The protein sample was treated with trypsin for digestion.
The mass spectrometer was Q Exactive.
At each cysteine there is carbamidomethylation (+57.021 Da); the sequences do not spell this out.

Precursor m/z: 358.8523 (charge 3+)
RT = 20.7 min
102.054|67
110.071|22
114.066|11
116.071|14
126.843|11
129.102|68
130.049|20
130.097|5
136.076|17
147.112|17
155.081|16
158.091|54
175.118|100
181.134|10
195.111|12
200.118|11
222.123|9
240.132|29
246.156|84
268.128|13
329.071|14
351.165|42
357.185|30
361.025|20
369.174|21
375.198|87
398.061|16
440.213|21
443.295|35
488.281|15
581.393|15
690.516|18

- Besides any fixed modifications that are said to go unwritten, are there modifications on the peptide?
  None to report.

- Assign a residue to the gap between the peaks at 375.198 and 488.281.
  A residue mass of 113.084, that of leucine or isoleucine (L/I), matches the observed gap of 113.083.

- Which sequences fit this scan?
    EKEAELEAR, confident, 98%

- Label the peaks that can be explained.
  [(102.05, "a(1)+"), (158.09, "y(1)-NH3+"), (175.12, "y(1)+"), (240.13, "b(2)-H2O+"), (246.16, "y(2)+"), (357.19, "y(3)-H2O+"), (369.17, "b(3)-H2O+"), (375.20, "y(3)+"), (440.21, "b(4)-H2O+"), (488.28, "y(4)+")]

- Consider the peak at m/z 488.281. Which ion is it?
  m/z 488.281: y(4)+, the last 4 residues (LEAR), charge 1+.